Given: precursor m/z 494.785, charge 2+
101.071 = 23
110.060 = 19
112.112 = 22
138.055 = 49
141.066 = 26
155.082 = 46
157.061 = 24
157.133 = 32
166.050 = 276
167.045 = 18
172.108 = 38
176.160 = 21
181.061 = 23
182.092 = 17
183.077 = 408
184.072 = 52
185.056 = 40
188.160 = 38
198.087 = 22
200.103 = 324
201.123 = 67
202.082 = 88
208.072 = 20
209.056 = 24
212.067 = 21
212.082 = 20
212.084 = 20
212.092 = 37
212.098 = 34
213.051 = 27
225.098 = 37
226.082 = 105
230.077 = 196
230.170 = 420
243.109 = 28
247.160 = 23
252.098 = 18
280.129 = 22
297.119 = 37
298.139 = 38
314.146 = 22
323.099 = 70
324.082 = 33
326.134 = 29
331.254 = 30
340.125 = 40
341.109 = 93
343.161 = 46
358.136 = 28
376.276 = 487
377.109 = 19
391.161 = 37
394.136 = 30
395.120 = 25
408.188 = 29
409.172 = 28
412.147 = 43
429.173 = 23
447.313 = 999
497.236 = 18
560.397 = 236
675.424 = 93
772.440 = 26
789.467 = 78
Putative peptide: AQNDIAK[+229.1629] (98%)
Molecular formula: C39[13C]4H74N11[15N]O14; Monoisotopic mass: 987.5552 Da; Share of listed intensity explained: 68%; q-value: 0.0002
Labelled peaks:
376.28	y1
447.31	y2
560.40	y3
675.42	y4
789.47	y5
200.10	b2
314.15	b3
429.17	b4
772.44	y5-NH3
182.09	b2-H2O
183.08	b2-NH3
297.12	b3-NH3
412.15	b4-NH3
172.11	a2
202.08	internal ND-CO
230.08	internal ND
243.11	internal QN
343.16	internal NDI
358.14	internal QND
101.07	imm. Q
230.17	tag ion

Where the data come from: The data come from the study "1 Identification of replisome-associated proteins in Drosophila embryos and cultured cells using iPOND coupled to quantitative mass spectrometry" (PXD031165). Organism of origin: Drosophila melanogaster. Protease: trypsin. Fragmentation used: HCD.